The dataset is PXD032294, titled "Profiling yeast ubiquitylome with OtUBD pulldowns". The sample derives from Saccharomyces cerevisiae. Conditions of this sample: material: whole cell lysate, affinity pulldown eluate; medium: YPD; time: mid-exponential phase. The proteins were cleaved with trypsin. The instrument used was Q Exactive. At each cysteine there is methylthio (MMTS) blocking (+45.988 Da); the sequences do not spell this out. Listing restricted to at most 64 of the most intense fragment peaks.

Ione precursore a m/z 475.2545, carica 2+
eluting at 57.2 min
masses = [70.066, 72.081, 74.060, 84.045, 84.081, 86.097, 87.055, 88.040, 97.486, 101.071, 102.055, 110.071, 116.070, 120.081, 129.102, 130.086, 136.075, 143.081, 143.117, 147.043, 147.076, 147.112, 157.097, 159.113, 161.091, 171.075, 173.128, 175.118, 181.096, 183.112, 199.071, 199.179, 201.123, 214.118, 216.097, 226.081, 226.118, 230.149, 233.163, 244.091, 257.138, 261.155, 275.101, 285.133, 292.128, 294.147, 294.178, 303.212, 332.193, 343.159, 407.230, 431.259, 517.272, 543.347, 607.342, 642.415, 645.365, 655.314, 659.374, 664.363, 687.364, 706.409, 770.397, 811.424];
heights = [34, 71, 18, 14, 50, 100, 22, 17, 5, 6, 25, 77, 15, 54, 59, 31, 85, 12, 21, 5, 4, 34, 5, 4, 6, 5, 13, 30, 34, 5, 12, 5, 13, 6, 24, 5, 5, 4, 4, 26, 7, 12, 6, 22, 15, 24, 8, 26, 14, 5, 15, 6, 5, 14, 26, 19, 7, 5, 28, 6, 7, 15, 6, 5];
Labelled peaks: imm. V at 72.081, imm. E-H2O at 84.045, imm. K-NH3 at 84.081, imm. L/I at 86.097, a1 at 87.055, imm. E at 102.055, y1-H2O at 129.102, y1-NH3 at 130.086, y1 at 147.112, a2 at 216.097, b2-H2O at 226.081, y2-CH4SO at 230.149, b2 at 244.091, y2 at 294.147, b3 at 343.159, y3 at 407.230, y5-CH4SO at 543.347, y5 at 607.342, y6-CH4SO at 642.415, y6 at 706.409
Proposed peptides:
1. NEVSLIM(ox)K	0.99
Chemical formula: C40H72N10O14S
Calculated monoisotopic mass: 948.4950 Da
Mass error: -0.6 ppm
Intensity explained: 46%
Cleavages seen: 5 of 7
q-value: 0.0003
Protein match: U3 small nucleolar RNA-associated protein 6 (UTP6, Q02354)
Position in protein: 27-34
Taxon: Saccharomyces cerevisiae
Neutral mass: 948.494 Da